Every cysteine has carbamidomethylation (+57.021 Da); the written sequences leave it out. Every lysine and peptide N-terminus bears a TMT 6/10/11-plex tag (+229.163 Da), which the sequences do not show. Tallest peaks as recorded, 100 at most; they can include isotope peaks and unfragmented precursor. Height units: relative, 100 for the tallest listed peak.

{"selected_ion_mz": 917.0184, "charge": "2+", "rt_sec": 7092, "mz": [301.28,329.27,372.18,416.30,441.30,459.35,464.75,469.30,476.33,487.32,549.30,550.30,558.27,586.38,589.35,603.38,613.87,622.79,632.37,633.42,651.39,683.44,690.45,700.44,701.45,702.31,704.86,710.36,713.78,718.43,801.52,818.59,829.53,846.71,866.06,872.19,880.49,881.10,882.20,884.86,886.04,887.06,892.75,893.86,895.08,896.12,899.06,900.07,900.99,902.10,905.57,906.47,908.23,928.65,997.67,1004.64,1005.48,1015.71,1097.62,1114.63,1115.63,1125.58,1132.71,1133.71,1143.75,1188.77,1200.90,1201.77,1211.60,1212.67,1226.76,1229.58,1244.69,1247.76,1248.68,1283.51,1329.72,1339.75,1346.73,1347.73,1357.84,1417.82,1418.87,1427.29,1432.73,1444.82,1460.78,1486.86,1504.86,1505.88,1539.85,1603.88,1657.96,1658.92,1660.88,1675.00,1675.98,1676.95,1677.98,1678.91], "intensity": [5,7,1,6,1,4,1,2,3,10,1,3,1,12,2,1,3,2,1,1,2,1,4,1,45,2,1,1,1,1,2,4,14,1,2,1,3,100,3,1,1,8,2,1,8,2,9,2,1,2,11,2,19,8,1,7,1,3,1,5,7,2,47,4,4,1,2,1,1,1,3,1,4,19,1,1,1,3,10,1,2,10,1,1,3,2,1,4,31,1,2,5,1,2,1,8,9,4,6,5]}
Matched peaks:
301.28 a1
329.27 b1
416.30 b2
476.33 y4
487.32 b3
586.38 b4
589.35 y5
690.45 y6
701.45 b5
702.31 b5 iso1
818.59 y7
829.53 b6
905.57 y8
906.47 y8 iso1
908.23 parent-H2O++
928.65 b7
1004.64 y9
1005.48 y9 iso1
1015.71 b8
1114.63 y10-H2O
1125.58 b9-H2O
1132.71 y10
1133.71 y10 iso1
1143.75 b9
1226.76 b10-H2O
1244.69 b10
1247.76 y11
1248.68 y11 iso1
1339.75 b11-H2O
1346.73 y12
1347.73 y12 iso1
1357.84 b11
1417.82 y13
1418.87 y13 iso1
1444.82 b12
1486.86 y14-H2O
1504.86 y14
1505.88 y14 iso1
1539.85 b13-H2O
1658.92 b14
Peptide call: VSAVDQVSQTISLTR (confidence 0.99)
PTMs: only the fixed ones | Elemental formula: C75[13C]4H138N21[15N]O27 | Bonds covered: 13 of 14 | Protein's organism: Homo sapiens | Neutral mass: 1832.022 Da | Residues the ladder does not order: L13-T14

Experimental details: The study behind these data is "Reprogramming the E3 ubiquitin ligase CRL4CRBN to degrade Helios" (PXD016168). Sample origin: Homo sapiens. Recorded for this sample: run type: fraction series; strain: Jurkat; material: cells; health: T-cell acute lymphoblastic leukemia cell line; time: 4 hours; tmt channels: vehicle (DMSO) x3, ALV1 1 µM, ALV2 1 µM; fraction: 11. Enzyme: trypsin. The mass spectrometer used was Orbitrap Fusion Lumos, with CID as the fragmentation method. Low-resolution MS/MS; allow 0.5 m/z on fragment masses.